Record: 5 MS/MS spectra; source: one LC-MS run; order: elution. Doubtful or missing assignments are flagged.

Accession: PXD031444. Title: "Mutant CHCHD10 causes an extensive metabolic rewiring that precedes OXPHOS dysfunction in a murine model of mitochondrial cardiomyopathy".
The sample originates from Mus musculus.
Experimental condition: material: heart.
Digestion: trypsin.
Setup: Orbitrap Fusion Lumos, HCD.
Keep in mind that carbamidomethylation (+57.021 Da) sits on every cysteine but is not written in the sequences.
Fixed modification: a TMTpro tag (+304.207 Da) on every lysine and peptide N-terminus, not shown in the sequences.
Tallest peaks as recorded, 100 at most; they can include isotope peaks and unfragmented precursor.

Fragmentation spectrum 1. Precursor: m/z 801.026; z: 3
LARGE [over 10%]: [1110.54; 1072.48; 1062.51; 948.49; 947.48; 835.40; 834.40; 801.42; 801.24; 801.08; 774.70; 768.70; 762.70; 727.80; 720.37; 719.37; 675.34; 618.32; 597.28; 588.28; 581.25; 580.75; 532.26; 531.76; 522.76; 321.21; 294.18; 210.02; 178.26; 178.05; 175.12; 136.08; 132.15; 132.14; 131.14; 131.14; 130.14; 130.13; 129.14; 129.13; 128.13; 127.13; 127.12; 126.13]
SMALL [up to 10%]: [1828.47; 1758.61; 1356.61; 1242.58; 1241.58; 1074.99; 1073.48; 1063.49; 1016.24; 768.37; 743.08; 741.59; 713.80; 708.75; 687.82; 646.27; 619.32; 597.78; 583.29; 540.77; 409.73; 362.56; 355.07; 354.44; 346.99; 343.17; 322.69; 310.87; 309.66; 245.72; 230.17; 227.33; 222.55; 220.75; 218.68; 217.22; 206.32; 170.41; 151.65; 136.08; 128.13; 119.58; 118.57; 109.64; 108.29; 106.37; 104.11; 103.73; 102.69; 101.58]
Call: RGS[+79.9663]GSSEDMYLDTPTSASR, 0.98
Mods: phosphorylation on S3
Calculated monoisotopic mass: 2400.0589 Da
Matched intensity: 64%
Bond coverage: 9 of 18
Peaks accounted for: 719.37 [y7], 531.76 [b8-H3PO4^2], 834.40 [y8], 131.14 [reporter], 618.32 [y6], 580.75 [b8^2], 131.14 [reporter], 132.15 [reporter], 132.14 [reporter], 127.13 [reporter], 129.13 [reporter], 127.12 [reporter], 947.48 [y9], 128.13 [reporter], 130.14 [reporter], 136.08 [imm(Y)], 130.13 [reporter], 126.13 [reporter], 129.14 [reporter], 1110.54 [y10], 835.40 [y8 iso1], 768.70 [precursor-H3PO4^3 iso1], 948.49 [y9 iso1], 294.18 [b3-H3PO4^2], 532.26 [b8-H3PO4^2 iso1], 1062.51 [b8-H3PO4], 720.37 [y7 iso1], 175.12 [y1], 597.28 [b9-H3PO4^2], 581.25 [b8^2 iso1], 727.80 [b10^2], 1356.61 [y12], 1242.58 [y11 iso1], 619.32 [y6 iso1], 1241.58 [y11], 646.27 [b9^2], 597.78 [b9-H3PO4^2 iso1], 768.37 [precursor-H3PO4^3], 409.73 [b6-H3PO4^2], 343.17 [b3^2], 322.69 [b4-H3PO4^2], 309.66 [y6^2], 128.13 [reporter]

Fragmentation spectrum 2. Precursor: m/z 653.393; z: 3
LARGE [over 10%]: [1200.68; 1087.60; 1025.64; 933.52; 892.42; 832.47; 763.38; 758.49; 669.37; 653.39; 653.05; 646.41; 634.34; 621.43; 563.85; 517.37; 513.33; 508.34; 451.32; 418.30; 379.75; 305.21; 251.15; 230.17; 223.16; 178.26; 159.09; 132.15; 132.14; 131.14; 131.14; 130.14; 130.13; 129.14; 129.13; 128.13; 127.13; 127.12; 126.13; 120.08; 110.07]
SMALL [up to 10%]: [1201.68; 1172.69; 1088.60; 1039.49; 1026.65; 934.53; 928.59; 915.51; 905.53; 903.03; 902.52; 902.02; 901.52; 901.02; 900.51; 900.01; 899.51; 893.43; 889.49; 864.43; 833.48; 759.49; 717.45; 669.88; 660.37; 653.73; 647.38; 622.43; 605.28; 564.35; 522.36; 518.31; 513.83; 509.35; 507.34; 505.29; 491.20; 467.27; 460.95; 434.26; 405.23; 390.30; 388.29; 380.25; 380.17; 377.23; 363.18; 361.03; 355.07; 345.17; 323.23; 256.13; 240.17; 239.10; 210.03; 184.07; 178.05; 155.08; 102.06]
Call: IVEADTPGIHIGK, 0.99
Mods: only the fixed ones
Calculated monoisotopic mass: 1957.1494 Da
Matched intensity: 80%
Bond coverage: 12 of 12
Peaks accounted for: 508.34 [y2], 621.43 [y3], 832.47 [b5], 130.13 [reporter], 110.07 [imm(H)], 126.13 [reporter], 129.14 [reporter], 653.39 [precursor^3], 933.52 [b6], 131.14 [reporter], 130.14 [reporter], 128.13 [reporter], 131.14 [reporter], 129.13 [reporter], 132.15 [reporter], 379.75 [y4^2], 127.12 [reporter], 1087.60 [b8], 132.14 [reporter], 758.49 [y4], 127.13 [reporter], 418.30 [b1], 1200.68 [b9], 451.32 [y1], 513.33 [y7^2], 669.37 [b10^2], 646.41 [b3], 251.15 [internal IH], 517.37 [b2], 563.85 [y8^2], 223.16 [internal IH-CO], 1025.64 [y7], 305.21 [cleaved tag], 717.45 [b4], 833.48 [b5 iso1], 405.23 [internal PGIH], 102.06 [imm(E)], 653.73 [precursor^3 iso1], 509.35 [y2 iso1], 915.51 [b6-H2O], 1172.69 [a9], 155.08 [internal PG], 622.43 [y3 iso1], 1088.60 [b8 iso1], 390.30 [a1], 934.53 [b6 iso1], 1201.68 [b9 iso1], 669.88 [b10^2 iso1], 928.59 [y6], 759.49 [y4 iso1], 380.25 [y4^2 iso1], 513.83 [y7^2 iso1], 518.31 [internal PGIHI], 1026.65 [y7 iso1], 905.53 [a6], 564.35 [y8^2 iso1], 647.38 [precursor-H2O^3], 660.37 [b10-H2O^2], 256.13 [internal TPG]

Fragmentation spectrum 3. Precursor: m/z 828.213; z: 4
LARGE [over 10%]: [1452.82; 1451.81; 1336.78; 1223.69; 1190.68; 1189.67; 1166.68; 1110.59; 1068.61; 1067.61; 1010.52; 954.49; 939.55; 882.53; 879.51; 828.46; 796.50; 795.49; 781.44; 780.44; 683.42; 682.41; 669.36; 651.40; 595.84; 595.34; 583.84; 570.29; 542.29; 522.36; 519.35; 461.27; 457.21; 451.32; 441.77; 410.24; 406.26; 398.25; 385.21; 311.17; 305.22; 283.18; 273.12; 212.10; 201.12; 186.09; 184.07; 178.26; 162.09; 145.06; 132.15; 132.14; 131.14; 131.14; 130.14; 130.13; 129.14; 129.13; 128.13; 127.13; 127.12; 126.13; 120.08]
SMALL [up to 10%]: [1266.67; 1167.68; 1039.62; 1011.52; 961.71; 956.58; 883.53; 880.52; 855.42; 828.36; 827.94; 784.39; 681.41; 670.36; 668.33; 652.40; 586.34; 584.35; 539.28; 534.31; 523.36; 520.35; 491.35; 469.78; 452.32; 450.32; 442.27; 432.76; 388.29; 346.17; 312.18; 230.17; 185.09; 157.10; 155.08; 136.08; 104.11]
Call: TIYISGQVGLDPSSGQLVPGGVVEEAK isolated at M+1, 0.99
Mods: only the fixed ones
Calculated monoisotopic mass: 3307.8161 Da
Matched intensity: 75%
Bond coverage: 17 of 26
Peaks accounted for: 1189.67 [y9], 682.41 [b3], 795.49 [b4], 451.32 [y1], 522.36 [y2], 1067.61 [b7], 780.44 [y4], 130.13 [reporter], 879.51 [y5], 519.35 [b2], 127.12 [reporter], 1190.68 [y9 iso1], 651.40 [y3], 311.17 [internal VPGG], 130.14 [reporter], 126.13 [reporter], 595.34 [y9^2], 131.14 [reporter], 131.14 [reporter], 273.12 [internal SGQ], 129.13 [reporter], 127.13 [reporter], 570.29 [internal PSSGQL], 129.14 [reporter], 796.50 [b4 iso1], 128.13 [reporter], 132.14 [reporter], 1451.81 [b11], 683.42 [b3 iso1], 1068.61 [b7 iso1], 882.53 [b5], 457.21 [internal PSSGQ], 132.15 [reporter], 1166.68 [b8], 595.84 [y9^2 iso1], 1223.69 [b9], 186.09 [internal GQ], 410.24 [internal PGGVV], 939.55 [b6], 305.22 [cleaved tag], 212.10 [internal PGG], 406.26 [b1], 145.06 [internal SG], 1452.82 [b11 iso1], 201.12 [internal IS], 1336.78 [b10], 781.44 [y4 iso1], 385.21 [internal VGLD], 539.28 [internal PGGVVE], 136.08 [imm(Y)], 880.52 [y5 iso1], 1167.68 [b8 iso1], 452.32 [y1 iso1], 883.53 [b5 iso1], 523.36 [y2 iso1], 586.34 [y9-H2O^2], 185.09 [internal PS], 157.10 [internal VG], 155.08 [internal PG], 652.40 [y3 iso1], 520.35 [b2 iso1], 312.18 [internal VPGG iso1], 491.35 [a2]

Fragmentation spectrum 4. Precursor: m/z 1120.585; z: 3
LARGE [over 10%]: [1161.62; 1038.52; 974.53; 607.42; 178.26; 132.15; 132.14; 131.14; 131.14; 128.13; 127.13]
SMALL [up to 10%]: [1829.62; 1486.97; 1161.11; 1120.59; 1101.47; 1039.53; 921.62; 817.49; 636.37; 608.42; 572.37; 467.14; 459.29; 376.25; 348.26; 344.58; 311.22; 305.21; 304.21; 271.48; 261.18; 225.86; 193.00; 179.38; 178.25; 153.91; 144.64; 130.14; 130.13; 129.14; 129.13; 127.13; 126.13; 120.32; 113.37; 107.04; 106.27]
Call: AM[+15.9949]LSWEPPLEDGGSEITN[+0.9840]YIIDKR, 0.45; alternatively AM[+15.9949]LSWEPPLEDGGSEITNYIIDKR isolated at M+1, 0.15; alternatively something else, 0.40
The 1 Da shift has two readings: isotope or deamidation.
Peaks accounted for, taking the likeliest candidate: 132.14 [reporter], 131.14 [reporter], 127.13 [reporter], 607.42 [y2], 1161.62 [y18^2], 132.15 [reporter], 131.14 [reporter], 974.53 [b6-CH4SO], 1038.52 [b6], 128.13 [reporter], 304.21 [y2^2], 126.13 [reporter], 376.25 [b1], 130.14 [reporter], 129.14 [reporter], 305.21 [cleaved tag], 572.37 [b3-CH4SO], 608.42 [y2 iso1], 127.13 [reporter], 1120.59 [precursor^3], 636.37 [b3], 459.29 [b2-CH4SO], 1039.53 [b6 iso1], 348.26 [a1], 129.13 [reporter], 130.13 [reporter]

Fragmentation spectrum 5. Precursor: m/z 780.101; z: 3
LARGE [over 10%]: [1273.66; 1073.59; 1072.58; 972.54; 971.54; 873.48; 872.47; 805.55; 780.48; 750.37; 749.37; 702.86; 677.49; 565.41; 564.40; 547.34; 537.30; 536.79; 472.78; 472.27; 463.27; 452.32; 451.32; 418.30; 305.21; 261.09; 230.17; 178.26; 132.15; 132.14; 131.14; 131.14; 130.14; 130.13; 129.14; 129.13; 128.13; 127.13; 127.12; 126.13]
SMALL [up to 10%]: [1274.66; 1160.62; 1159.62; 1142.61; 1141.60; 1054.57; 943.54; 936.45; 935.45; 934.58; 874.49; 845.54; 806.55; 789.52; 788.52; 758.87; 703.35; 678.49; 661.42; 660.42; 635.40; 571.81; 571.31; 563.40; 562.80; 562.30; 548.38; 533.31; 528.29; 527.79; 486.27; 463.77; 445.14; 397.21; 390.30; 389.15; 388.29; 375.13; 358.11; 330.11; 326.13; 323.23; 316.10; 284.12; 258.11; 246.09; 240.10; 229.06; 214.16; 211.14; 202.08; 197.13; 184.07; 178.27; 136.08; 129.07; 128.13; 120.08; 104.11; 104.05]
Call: LELD[-18.0106]DVTSNMEQIIK, 0.45; alternatively LELDD[-18.0106]VTSNMEQIIK, 0.45
Too few site-determining ions to place the modification firmly.
Peaks accounted for, taking the likeliest candidate: 564.40 [y2], 451.32 [y1], 971.54 [b6], 126.13 [reporter], 127.13 [reporter], 127.12 [reporter], 547.34 [b2], 872.47 [b5], 565.41 [y2 iso1], 972.54 [b6 iso1], 131.14 [reporter], 128.13 [reporter], 1072.58 [b7], 677.49 [y3], 132.14 [reporter], 130.13 [reporter], 131.14 [reporter], 129.13 [reporter], 129.14 [reporter], 132.15 [reporter], 130.14 [reporter], 1073.59 [b7 iso1], 261.09 [internal ME], 418.30 [b1], 1273.66 [b9], 873.48 [b5 iso1], 305.21 [cleaved tag], 452.32 [y1 iso1], 805.55 [y4], 678.49 [y3 iso1], 660.42 [b3], 240.10 [internal EQ-H2O], 1054.57 [b7-H2O], 1141.60 [b8-H2O], 788.52 [y4-NH3], 202.08 [internal SN], 934.58 [y5], 1160.62 [b8 iso1], 943.54 [a6], 1159.62 [b8], 389.15 [internal MEQ], 1274.66 [b9 iso1], 184.07 [internal SN-H2O], 258.11 [internal EQ], 806.55 [y4 iso1], 789.52 [y4-NH3 iso1], 1142.61 [b8-H2O iso1], 375.13 [internal NME], 104.05 [imm(M)], 661.42 [b3 iso1], 390.30 [a1], 128.13 [reporter], 246.09 [internal NM], 326.13 [internal LD[-18.0106]D]